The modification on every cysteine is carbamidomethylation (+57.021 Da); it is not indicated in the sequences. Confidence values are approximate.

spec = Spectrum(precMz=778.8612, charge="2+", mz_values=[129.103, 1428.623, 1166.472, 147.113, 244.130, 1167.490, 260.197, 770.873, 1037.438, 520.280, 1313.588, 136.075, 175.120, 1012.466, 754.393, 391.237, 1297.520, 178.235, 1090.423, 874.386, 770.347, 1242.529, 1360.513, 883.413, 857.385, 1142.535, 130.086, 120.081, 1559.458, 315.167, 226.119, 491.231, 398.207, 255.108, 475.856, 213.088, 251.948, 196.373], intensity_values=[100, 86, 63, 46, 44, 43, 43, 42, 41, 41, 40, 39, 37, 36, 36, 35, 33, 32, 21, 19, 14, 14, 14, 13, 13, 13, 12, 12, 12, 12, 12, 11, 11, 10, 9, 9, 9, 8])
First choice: KDATEEEAYEMLK, 0.99
PTMs: none | Molecular formula: C66H105N15O26S | Mass error: +0.2 ppm | Matched intensity: 71% | Protein's organism: Trichoplusia ni
What each peak is: {"y1 +K": 147.113, "y2 +L": 260.197, "y3 +M": 391.237, "y4 +E": 520.280, "y6 +AY": 754.393, "y7 +E": 883.413, "y8 +E": 1012.466, "y11 +ATE": 1313.588, "y12 +D": 1428.623, "b2 +KD": 244.130, "b3 +A": 315.167, "b8": 874.386, "b9 +Y": 1037.438, "b10 +E": 1166.472, "b11 +M": 1297.520, "y1-H2O": 129.103, "y1-NH3": 130.086, "b2-H2O": 226.119, "b4-H2O": 398.207, "precursor-NH3^2+": 770.347, "imm Y": 136.075}

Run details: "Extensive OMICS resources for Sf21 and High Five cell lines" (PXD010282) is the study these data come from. Species listed for the study: Spodoptera frugiperda and Trichoplusia ni. Sample conditions: strain: High Five; material: cells; extract: tryptic peptides, high pH reversed-phase prefractionated; method: MaxQuant Andromeda peak list, HCD FTMS. Protein cleavage by trypsin. The software merged each recognised isotope cluster into one peak at charge 1.